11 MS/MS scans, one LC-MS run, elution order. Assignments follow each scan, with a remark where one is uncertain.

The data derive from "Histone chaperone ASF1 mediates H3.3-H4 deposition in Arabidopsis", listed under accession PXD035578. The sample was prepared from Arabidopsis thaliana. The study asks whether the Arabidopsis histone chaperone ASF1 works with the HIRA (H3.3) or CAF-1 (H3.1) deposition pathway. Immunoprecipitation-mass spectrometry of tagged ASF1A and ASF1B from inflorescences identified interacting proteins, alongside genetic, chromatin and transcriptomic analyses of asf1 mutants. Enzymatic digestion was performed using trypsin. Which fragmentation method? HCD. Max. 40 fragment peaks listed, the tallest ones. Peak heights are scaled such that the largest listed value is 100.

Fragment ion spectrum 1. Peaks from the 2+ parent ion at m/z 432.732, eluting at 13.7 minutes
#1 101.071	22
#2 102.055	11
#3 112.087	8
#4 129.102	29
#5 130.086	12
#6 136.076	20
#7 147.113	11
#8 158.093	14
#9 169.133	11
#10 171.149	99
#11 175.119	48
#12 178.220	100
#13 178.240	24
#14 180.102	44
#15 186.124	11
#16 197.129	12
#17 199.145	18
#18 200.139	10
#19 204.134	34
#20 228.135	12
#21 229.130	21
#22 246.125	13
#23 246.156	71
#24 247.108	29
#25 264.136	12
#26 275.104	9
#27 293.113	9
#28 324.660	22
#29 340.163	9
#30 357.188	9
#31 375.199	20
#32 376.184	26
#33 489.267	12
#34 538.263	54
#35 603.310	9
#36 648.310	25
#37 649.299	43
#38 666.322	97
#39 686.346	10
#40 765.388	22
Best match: VVQYEAR
Reliability: 99%
From protein: DNA-directed RNA polymerases II, IV and V subunit 12 (NRPB12, Q9FLM8) | Species: Arabidopsis thaliana | Stretches of unproven order: none
Peak assignments: y1 at 175.119; y2 at 246.156; y3 at 375.199; y4 at 538.263; y5 at 666.322; y6 at 765.388; b2 at 199.145; y1-NH3 at 158.093; y2-NH3 at 229.130; y3-H2O at 357.188; y5-H2O at 648.310; y5-NH3 at 649.299; y5-H2O(2+) at 324.660; a2 at 171.149; internal VQ-CO at 200.139; internal VQ at 228.135; internal YE-H2O at 275.104; internal YE at 293.113; Q immonium at 101.071; E immonium at 102.055; R-NH3 immonium at 112.087; Y immonium at 136.076

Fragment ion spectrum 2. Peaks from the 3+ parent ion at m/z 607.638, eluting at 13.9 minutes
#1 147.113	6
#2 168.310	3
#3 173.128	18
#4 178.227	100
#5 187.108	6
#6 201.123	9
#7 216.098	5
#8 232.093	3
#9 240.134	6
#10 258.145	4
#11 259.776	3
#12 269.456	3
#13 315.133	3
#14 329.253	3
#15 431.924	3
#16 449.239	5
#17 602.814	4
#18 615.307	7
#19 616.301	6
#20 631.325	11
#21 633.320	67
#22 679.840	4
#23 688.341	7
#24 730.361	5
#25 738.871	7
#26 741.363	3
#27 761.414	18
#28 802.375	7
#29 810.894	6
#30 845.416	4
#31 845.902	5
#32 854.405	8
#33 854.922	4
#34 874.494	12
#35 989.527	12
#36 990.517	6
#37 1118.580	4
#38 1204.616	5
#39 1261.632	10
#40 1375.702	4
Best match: LSGSTNGSQDLKPSSSQK
Reliability: 99%
Stretches of unproven order: S8-Q9, P13-S14, S16-Q17
Peak assignments: y1 at 147.113; y4 at 449.239; y6 at 633.320; y7 at 761.414; y8 at 874.494; y9 at 989.527; y11 at 1204.616; y11(2+) at 602.814; y12 at 1261.632; y12(2+) at 631.325; y13 at 1375.702; y13(2+) at 688.341; y14(2+) at 738.871; y16(2+) at 810.894; y17(2+) at 854.405; b2 at 201.123; b3 at 258.145; b15(2+) at 730.361; y6-H2O at 615.307; y6-NH3 at 616.301; y13-NH3(2+) at 679.840; y16-NH3(2+) at 802.375; y17-H2O(2+) at 845.416; y17-NH3(2+) at 845.902; b3-H2O at 240.134; a2 at 173.128; internal TN at 216.098; internal SGS at 232.093

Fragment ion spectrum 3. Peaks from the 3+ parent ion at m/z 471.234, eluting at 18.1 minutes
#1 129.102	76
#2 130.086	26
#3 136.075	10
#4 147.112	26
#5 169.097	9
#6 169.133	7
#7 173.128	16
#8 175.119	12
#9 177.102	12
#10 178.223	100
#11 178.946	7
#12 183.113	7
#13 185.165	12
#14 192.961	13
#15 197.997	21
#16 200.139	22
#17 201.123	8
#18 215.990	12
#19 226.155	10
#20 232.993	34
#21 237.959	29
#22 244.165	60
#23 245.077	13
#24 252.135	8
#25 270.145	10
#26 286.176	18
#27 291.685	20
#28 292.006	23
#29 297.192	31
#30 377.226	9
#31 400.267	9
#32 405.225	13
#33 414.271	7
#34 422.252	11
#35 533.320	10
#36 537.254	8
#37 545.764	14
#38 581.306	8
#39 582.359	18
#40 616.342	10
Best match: RFTKEEDEMVK
Reliability: 90%
Stretches of unproven order: R1-T3, E5-E8, M9-V10
Peak assignments: y1 at 147.112; y3 at 377.226; b3 at 405.225; b4 at 533.320; y1-H2O at 129.102; y1-NH3 at 130.086; y9-H2O(2+) at 545.764

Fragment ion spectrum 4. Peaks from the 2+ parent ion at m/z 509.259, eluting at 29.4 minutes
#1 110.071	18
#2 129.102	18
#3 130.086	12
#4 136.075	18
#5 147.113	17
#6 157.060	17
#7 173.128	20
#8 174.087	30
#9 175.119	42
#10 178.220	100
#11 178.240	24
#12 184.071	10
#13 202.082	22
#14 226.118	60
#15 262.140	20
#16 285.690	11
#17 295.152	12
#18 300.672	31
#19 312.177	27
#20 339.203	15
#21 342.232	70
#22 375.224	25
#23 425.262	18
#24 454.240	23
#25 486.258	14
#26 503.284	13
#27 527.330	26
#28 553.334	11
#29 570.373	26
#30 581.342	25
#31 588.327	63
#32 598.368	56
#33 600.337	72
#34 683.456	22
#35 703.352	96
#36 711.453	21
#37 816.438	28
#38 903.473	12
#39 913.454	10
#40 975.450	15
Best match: NSIDYLHR
Reliability: 99%
From protein: DEAD-box ATP-dependent RNA helicase 39 (RH39, Q56X76) | Species: Arabidopsis thaliana | Stretches of unproven order: none
Peak assignments: y1 at 175.119; y2 at 312.177; y3 at 425.262; y4 at 588.327; y5 at 703.352; y6 at 816.438; y7 at 903.473; b2 at 202.082; y2-NH3 at 295.152; b2-H2O at 184.071; a2 at 174.087; H immonium at 110.071; Y immonium at 136.075

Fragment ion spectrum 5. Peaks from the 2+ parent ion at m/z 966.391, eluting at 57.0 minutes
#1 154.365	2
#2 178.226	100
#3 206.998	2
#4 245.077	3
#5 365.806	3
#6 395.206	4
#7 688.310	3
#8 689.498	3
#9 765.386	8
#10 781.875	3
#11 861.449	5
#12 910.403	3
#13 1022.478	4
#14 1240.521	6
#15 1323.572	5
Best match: EDASAAM(+15.99)DNMDGAELYGR
Reliability: 60%
Could also be: another sequence or form (prob. 40%)
Peak assignments: y3 at 395.206; y7 at 765.386; y11 at 1240.521; b2 at 245.077; y12-CH4SO at 1323.572

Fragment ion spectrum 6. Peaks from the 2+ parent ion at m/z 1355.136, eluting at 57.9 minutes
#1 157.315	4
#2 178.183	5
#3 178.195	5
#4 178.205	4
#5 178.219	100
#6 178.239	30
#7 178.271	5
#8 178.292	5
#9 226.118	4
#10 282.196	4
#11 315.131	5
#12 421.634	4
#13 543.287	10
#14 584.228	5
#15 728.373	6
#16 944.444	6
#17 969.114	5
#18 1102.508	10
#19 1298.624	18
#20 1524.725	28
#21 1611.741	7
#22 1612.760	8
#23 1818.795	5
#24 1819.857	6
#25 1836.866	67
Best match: EASANEASLPQSPEPVSASEANPSPSR
Reliability: 90%
From protein: Protease Do-like 9 (DEGP9, Q9FL12) | Species: Arabidopsis thaliana | Stretches of unproven order: E1-L9, P10-Q11, P13-E14, P15-V16, S17-A18, S19-E20, A21-N22, P23-R27
Peak assignments: y5 at 543.287; y7 at 728.373; y9 at 944.444; y11 at 1102.508; y13 at 1298.624; y15 at 1524.725; y16 at 1611.741; y18 at 1836.866; y18-NH3 at 1819.857; b6-H2O at 584.228; internal PQ at 226.118; internal ANE at 315.131

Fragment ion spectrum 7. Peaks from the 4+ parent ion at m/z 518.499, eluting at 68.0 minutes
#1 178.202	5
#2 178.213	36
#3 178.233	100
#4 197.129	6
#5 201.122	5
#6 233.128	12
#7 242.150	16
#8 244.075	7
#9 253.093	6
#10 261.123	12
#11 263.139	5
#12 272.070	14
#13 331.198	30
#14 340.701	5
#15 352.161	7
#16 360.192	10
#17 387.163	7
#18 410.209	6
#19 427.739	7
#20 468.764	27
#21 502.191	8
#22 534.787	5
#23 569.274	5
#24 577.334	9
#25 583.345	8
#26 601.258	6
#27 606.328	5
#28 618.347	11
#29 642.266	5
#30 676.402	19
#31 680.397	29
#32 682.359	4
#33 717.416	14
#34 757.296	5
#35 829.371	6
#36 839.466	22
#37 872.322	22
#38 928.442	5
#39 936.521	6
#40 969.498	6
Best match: EC(+57.02)VRDDDLVDHVDLGSVK
Reliability: 90%
Stretches of unproven order: E1-L8, D13-K18
Peak assignments: y6 at 618.347; y7 at 717.416; y8(2+) at 427.739; y9 at 969.498; y10(2+) at 534.787; b2-H2O at 272.070; b5-H2O at 642.266; b6-H2O at 757.296; b7-H2O at 872.322

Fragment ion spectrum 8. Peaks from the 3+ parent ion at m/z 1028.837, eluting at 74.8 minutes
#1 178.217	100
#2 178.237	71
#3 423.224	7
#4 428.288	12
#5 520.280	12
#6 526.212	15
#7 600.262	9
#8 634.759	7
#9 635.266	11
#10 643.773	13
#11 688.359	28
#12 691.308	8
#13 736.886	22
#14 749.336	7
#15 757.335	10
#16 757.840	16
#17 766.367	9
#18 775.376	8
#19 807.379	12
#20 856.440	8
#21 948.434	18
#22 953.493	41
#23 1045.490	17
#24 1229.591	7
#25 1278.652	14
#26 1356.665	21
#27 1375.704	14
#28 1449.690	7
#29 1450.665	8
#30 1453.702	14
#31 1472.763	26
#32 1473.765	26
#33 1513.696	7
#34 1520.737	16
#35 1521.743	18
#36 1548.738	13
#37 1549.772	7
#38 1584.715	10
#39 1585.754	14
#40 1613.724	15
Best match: ARTDHM(+15.99)IQDDSLNVPPPVEPPTDDPIAK
Reliability: 90%
Stretches of unproven order: A1-D10, L12-N13, P17-E19, P21-D24, P25-K28
Peak assignments: y4 at 428.288; y8 at 856.440; y9 at 953.493; y12 at 1278.652; y13 at 1375.704; y13(2+) at 688.359; y14 at 1472.763; y14(2+) at 736.886; b10(2+) at 600.262; b11(2+) at 643.773; b13 at 1513.696; b13(2+) at 757.335; b11-H2O(2+) at 634.759; b11-NH3(2+) at 635.266; b12-H2O(2+) at 691.308; b14-CH4SO at 1548.738; internal PPVE at 423.224; internal PPPVE at 520.280; internal PPTDD at 526.212; b13(2+) M+1 at 757.840; y14 M+1 at 1473.765

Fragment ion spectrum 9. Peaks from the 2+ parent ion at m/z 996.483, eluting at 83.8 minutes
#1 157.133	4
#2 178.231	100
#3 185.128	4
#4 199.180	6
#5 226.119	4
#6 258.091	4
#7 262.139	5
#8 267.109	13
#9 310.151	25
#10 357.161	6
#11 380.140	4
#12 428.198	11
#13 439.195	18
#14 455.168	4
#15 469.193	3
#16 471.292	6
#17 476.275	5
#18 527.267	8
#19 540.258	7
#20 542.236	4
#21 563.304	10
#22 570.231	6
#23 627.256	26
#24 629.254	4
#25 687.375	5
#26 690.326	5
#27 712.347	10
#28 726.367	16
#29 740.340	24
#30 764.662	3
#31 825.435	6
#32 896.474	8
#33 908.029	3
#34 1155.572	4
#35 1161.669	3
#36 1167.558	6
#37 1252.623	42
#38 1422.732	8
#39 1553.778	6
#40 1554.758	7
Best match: TAHEMGIPC(+57.02)VAVYSTIDK
Reliability: 99%
Stretches of unproven order: T1-H3, C9-V10, T15-I16, D17-K18
Peak assignments: y2 at 262.139; y4 at 476.275; y5 at 563.304; y6 at 726.367; y7 at 825.435; y8 at 896.474; y10 at 1155.572; y11 at 1252.623; y13 at 1422.732; y14 at 1553.778; b3 at 310.151; b4 at 439.195; b5 at 570.231; b6 at 627.256; b7 at 740.340; a5 at 542.236; a7 at 712.347; internal PC(+57.02) at 258.091; internal HE at 267.109; internal PC(+57.02)V at 357.161; internal GIPC(+57.02) at 428.198; internal HEMG at 455.168; internal PC(+57.02)VAV at 527.267; internal PC(+57.02)VAVY at 690.326

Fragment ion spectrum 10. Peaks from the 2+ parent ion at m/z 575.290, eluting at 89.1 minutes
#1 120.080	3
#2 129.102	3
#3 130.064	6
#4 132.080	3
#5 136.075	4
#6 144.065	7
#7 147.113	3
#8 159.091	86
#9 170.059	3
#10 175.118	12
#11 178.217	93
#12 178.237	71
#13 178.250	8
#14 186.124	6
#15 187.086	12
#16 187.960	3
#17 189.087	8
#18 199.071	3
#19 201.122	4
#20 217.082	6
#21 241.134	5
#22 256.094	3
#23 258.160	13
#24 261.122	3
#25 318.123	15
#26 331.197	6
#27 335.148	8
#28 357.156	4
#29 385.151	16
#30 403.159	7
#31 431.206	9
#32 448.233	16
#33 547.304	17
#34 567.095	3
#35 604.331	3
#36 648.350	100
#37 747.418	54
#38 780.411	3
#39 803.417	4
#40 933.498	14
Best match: DTWVTVLC(+57.02)R
Reliability: 99%
Stretches of unproven order: D1-T2
Peak assignments: y1 at 175.118; y2 at 335.148; y3 at 448.233; y4 at 547.304; y5 at 648.350; y6 at 747.418; y7 at 933.498; b2 at 217.082; b3 at 403.159; y2-NH3 at 318.123; y3-NH3 at 431.206; b2-H2O at 199.071; b3-H2O at 385.151; a2 at 189.087; internal VT at 201.122; W immonium at 159.091

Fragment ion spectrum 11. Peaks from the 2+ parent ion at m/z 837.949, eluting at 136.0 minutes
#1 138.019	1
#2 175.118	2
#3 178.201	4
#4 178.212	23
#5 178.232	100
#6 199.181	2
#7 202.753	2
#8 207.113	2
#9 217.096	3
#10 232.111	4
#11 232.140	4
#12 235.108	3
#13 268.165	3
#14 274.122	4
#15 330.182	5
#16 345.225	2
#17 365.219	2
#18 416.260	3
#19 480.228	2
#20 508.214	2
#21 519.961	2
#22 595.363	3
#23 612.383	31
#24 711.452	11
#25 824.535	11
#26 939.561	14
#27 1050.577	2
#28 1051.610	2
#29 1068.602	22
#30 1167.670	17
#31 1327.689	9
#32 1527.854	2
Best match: FSLC(+57.02)VEDLVPVAIGR
Reliability: 99%
Stretches of unproven order: F1-S2, P10-V11
Peak assignments: y1 at 175.118; y2 at 232.140; y3 at 345.225; y4 at 416.260; y6 at 612.383; y7 at 711.452; y8 at 824.535; y9 at 939.561; y10 at 1068.602; y11 at 1167.670; y12 at 1327.689; b2 at 235.108; b4 at 508.214; y6-NH3 at 595.363; y10-H2O at 1050.577; b2-H2O at 217.096; b3-H2O at 330.182; a2 at 207.113; a4 at 480.228; internal PVA at 268.165; internal LC(+57.02) at 274.122